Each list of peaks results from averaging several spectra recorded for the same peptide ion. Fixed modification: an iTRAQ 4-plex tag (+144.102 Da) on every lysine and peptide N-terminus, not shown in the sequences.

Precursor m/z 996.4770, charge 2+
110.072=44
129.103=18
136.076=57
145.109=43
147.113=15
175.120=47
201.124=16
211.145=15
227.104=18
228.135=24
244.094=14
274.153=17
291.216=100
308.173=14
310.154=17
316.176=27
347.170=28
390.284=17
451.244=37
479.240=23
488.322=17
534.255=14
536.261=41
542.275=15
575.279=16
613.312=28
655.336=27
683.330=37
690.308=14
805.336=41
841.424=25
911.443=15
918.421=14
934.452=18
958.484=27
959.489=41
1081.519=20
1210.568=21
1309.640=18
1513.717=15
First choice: GNYGFVEFATVEETER
Match probability: 99%
Mods: only the fixed ones
Molecular formula: C86[13C]3H130N21[15N]O30
Calculated mass: 1990.9394 Da
Explained intensity: 44%
Bond coverage: 9 of 15
Stretches of unproven order: G1-N2, A9-E12, E13-E15
Peak assignments: 136.076 [immonium Y], 145.109 [cleaved tag], 175.120 [y1], 316.176 [b2], 451.244 [a3], 479.240 [b3], 534.255 [y4], 536.261 [b4], 655.336 [a5], 683.330 [b5], 911.443 [b7], 934.452 [y8], 1081.519 [y9], 1210.568 [y10], 1309.640 [y11], 1513.717 [y13]

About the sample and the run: The sample originates from Plasmodium falciparum. Frag. method: HCD.